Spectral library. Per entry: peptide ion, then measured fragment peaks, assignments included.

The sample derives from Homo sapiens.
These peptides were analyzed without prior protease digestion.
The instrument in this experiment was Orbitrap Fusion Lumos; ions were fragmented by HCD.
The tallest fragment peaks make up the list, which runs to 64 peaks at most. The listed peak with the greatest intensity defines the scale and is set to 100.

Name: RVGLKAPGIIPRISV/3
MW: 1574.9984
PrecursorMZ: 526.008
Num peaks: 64
120.08 9 b2-NH3++
129.10 16
132.10 8
136.08 32
155.08 16 int(PG)
155.12 5
166.09 11
173.13 25 int(IS-CO)
201.12 6 int(IS)
203.07 4
227.18 3 int(II)
229.15 9
243.13 4
267.13 4
268.17 21 int(PGI)
295.16 4
299.21 6
304.21 30 b6-H2O++
313.21 25 b6++
326.22 5
343.70 40
347.74 5
353.25 6
361.74 10 b7++
381.25 7 int(PGII)
390.25 8 b8++
398.29 6 a4
426.28 15 b4
426.77 4
432.79 26
443.31 16
446.79 22 b9++
476.30 71 y9++
489.33 17
492.98 6
493.32 7
503.33 12 b10++
511.82 7 y10++
518.29 3
520.34 5
537.35 5 b5-NH3
554.38 39 b5
557.29 7
571.36 100 y5
589.35 27
597.42 32 a6
607.41 9 b6-H2O
625.41 72 b6
644.33 4
684.44 48 y6
686.40 32
718.39 5
720.35 4
738.50 3
757.41 11
797.53 17 y7
817.46 3
851.45 11
854.55 57 y8
892.57 5 b9
920.47 7
924.50 4
951.60 55 y9
1022.64 6 y10
Certainty: 99%

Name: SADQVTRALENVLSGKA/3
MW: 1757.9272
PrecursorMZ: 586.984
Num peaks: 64
120.08 51
129.10 47
131.08 48 a2
132.10 9
136.08 29
148.06 21
159.08 36 b2
159.09 20
166.09 11
178.21 13
178.22 8
182.08 11
186.12 23
187.14 11
217.08 13
227.10 11
233.16 100
235.09 49
244.09 13
261.16 35
268.17 10
274.10 10 b3
275.17 13 y3
279.13 15
284.68 9
340.19 16
352.20 11
362.20 33 y4
370.21 24
448.22 9
475.29 32 y5
502.25 16
593.30 8 b11++
597.34 9
598.72 8
629.86 27 y12++
642.83 10 b12++
652.32 8
671.38 15 y7-NH3
679.39 28 y13++
679.89 35 y13++ isotope
680.31 13
708.37 8
726.38 11
735.41 9
743.42 19 y14++
781.36 11
784.43 9
789.98 8
792.43 13 y15-NH3++
792.93 14 y15-NH3++ isotope
800.94 46 y15++
801.43 51 y15++ isotope
817.44 14 y8
829.42 14 b8
836.95 8
839.47 9
894.45 19
912.46 53
930.53 10 y9
1071.54 9 b10
1126.58 11
1185.58 10 b11
1239.67 8
Certainty: 99%

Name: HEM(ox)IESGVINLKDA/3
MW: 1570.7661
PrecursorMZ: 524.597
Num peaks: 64
110.07 12 Imm-H
120.08 15
123.12 17
129.10 76
136.08 8
143.12 7
157.13 7
166.09 14
189.09 9
197.13 7
200.14 14 int(IN-CO)
202.11 95
205.08 8 y2
218.12 10
228.13 28 int(IN)
242.19 22 int(LK)
244.13 8 int(KD)
250.12 26
267.11 11 b2
267.13 8
277.12 9
284.19 8
296.20 10
318.14 7
324.22 9
328.64 11 b5++
333.18 41 y3
337.20 11 y6++
339.20 11
341.18 10
341.22 9 int(INL)
356.23 7 int(NLK)
363.15 10 b6-H2O++
372.15 8 b6++
391.66 19 b7-H2O++
396.13 9 b3-H2O
402.21 42
414.14 26 b3
426.24 11
446.26 27 y4
471.26 16 int(NLKD)
488.25 7
497.31 7
499.23 10 a4
507.29 8
527.23 53 b4
543.28 9 y5-NH3
560.30 77 y5
584.34 18
620.32 10
656.27 30 b5
673.39 68 y6
725.29 8 b6-H2O
736.33 15 b7-CH4SO
743.30 7 b6
782.32 32 b7-H2O
800.33 100 b7
829.48 10 y8
835.39 16 b8-CH4SO
871.40 18 a8
881.38 16 b8-H2O
899.39 81 b8
916.51 19 y9
921.54 11
Certainty: 99%